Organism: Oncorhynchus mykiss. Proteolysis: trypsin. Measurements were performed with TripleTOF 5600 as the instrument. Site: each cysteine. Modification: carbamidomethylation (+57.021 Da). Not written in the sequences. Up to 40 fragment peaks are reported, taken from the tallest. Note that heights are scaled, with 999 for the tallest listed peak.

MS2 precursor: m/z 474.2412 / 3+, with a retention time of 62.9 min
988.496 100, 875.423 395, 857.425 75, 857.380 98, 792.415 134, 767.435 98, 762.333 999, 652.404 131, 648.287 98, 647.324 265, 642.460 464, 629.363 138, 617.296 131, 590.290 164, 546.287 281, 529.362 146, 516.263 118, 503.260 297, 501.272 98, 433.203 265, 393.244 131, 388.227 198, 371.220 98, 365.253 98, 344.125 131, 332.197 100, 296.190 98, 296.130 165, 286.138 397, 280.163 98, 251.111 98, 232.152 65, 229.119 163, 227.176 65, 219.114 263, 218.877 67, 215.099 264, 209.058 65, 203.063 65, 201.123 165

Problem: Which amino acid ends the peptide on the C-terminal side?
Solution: R (arginine).

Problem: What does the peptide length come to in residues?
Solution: The peptide has 13 residues.

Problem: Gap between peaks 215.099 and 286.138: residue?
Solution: The spacing of 71.039 matches alanine (A), whose residue mass is 71.037.

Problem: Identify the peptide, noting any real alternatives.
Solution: DVAFLIDGSDNVR, probability 0.99

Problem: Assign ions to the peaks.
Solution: 201.123 is internal-ID-CO; 203.063 is internal-SD; 215.099 is b(2); 229.119 is internal-ID; 286.138 is b(3); 332.197 is internal-AFL; 388.227 is y(3); 433.203 is b(4); 503.260 is y(4); 546.287 is b(5); 590.290 is y(5); 762.333 is y(7); 875.423 is y(8); 988.496 is y(9)